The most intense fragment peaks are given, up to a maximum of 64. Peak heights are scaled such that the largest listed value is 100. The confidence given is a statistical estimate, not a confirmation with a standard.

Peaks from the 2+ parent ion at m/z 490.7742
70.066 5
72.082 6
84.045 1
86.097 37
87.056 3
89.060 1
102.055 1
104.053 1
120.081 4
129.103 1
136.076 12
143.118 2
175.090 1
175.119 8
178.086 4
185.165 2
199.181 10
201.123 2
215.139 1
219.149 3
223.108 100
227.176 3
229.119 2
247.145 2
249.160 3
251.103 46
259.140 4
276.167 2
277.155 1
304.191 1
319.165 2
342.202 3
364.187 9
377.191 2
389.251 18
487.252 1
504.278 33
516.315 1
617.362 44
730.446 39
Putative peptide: SYLIDITR 99%
Modified residues: none | Calculated monoisotopic mass: 979.5338 Da | Share of listed intensity explained: 89% | Bond coverage: 6 of 7 | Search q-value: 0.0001 | Protein: Slr1103 protein (slr1103, P72747) | Protein positions: 254-261 | Taxon: Synechocystis sp.
Peak assignments:
mz,ion
223.108,a(2)
251.103,b(2)
617.362,y(5)
730.446,y(6)
86.097,L/I immonium
504.278,y(4)
389.251,y(3)
136.076,Y immonium
199.181,LI-28 internal
364.187,b(3)
175.119,y(1)
259.140,y(2)-17
227.176,LI internal
249.160,YL-28 internal
342.202,LID internal
276.167,y(2)
229.119,ID internal
201.123,ID-28 internal
277.155,YL internal
487.252,y(4)-17
215.139,IT internal

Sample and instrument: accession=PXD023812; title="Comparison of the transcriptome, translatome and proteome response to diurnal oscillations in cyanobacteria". In terms of species, the sample is from Synechocystis sp. PCC 6803 substr. GT-I. Digestion enzyme: trypsin. Instrument used: Q Exactive HF. Fragmentation used: HCD.